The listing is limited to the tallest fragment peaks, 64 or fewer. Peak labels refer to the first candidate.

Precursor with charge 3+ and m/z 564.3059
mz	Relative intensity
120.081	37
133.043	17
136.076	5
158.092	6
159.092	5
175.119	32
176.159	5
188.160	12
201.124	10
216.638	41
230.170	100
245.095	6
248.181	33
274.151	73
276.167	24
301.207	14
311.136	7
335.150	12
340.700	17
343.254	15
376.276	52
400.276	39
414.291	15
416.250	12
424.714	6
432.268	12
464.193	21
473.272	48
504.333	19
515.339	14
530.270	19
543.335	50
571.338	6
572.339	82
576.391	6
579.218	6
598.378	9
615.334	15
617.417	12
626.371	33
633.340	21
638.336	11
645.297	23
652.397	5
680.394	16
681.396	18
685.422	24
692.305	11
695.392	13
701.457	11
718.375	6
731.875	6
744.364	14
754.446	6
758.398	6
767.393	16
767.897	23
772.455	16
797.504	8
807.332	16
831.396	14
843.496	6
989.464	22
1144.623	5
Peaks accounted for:
175.119 y1+
276.167 y2+
432.268 y3+
216.638 y3++
274.151 y4++
424.714 y7++
638.336 y12++
416.250 b1+
473.272 b2+
572.339 b3+
685.422 b4+
772.455 b5+
843.496 b6+
1144.623 b9+
158.092 y1-NH3+
530.270 y4-NH3+
645.297 y5-NH3+
744.364 y6-NH3+
831.396 y7-NH3+
989.464 y9-NH3+
754.446 b5-H2O+
159.092 imm W
230.170 whole tag
Assignment: (tmt)-WGVISASVDDRTR
Assignment confidence: secure, 99%
Mass error: -2.5 ppm; Matched intensity: 48%; Bonds covered: 10 of 12; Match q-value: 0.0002; From protein: Glutamate--cysteine ligase catalytic subunit (GCLC, P48506); Neutral mass: 1689.896 Da; Stretches of unproven order: S7-D9
Likely interfering peptide: (tmt)-IGPEC(cam)VDIDEC(cam)R, charge 3, m/z 564.60; its peaks: y2+ 335.150, b2+ 400.276, y3+ 464.193, y4+ 579.218, b4+ 626.371, y5+ 692.305, y6+ 807.332

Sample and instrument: The sample originates from Homo sapiens. Sample conditions: material: lung tissue; clinical group: never-smoker lung adenocarcinoma without EGFR or ALK alteration; extract: tryptic peptides, high-pH reversed-phase fraction, global proteome; fraction: 13. The proteins were cleaved with trypsin. Data were collected with HCD fragmentation on Q Exactive.